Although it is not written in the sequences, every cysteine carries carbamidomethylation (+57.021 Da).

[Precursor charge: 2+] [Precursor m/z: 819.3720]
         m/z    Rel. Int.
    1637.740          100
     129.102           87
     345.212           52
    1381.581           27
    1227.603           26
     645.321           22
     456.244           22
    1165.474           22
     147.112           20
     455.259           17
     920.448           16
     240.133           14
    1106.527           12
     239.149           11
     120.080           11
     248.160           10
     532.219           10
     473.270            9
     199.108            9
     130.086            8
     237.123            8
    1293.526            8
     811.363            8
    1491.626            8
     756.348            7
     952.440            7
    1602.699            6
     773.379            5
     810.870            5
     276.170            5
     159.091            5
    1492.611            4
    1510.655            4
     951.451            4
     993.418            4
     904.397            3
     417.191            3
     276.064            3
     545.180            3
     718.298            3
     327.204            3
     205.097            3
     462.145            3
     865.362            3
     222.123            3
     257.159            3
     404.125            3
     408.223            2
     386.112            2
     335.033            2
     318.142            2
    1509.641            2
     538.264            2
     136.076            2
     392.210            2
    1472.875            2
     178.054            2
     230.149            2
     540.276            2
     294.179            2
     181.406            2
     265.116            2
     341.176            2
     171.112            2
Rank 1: KQCDWFQGDQPTK (almost certain)
Theoretical neutral mass: 1636.7304 Da | Precursor error: -0.6 ppm | Explained intensity: 83% | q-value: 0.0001 | Observed mass: 1636.729 Da | Order taken from the database: G8-D9
Fragment annotation: 120.080 is immonium F; 129.102 is y1-H2O; 130.086 is y1-NH3; 147.112 is y1; 159.091 is immonium W; 171.112 is int. PT-CO; 199.108 is int. PT; 230.149 is y2-H2O; 239.149 is b2-H2O; 240.133 is b2-NH3; 248.160 is y2; 257.159 is b2; 276.064 is int. CD; 327.204 is y3-H2O; 345.212 is y3; 404.125 is int. QCD; 417.191 is b3; 455.259 is y4-H2O; 456.244 is y4-NH3; 462.145 is int. CDW; 473.270 is y4; 532.219 is b4; 645.321 is y6; 718.298 is b5; 756.348 is y7-NH3; 773.379 is y7; 865.362 is b6; 920.448 is y8; 993.418 is b7; 1106.527 is y9; 1165.474 is b9; 1293.526 is b10; 1381.581 is y11; 1491.626 is b12; 1492.611 is y12-NH3; 1509.641 is y12; 1510.655 is y12 13C; 1637.740 is prec

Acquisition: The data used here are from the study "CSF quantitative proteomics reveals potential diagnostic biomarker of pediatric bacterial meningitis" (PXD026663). The origin of the sample is Homo sapiens. Sample details: material: cerebrospinal fluid. The digestion used trypsin. Source instrument: Q Exactive. Note that fragments of known charge are reported as if singly charged.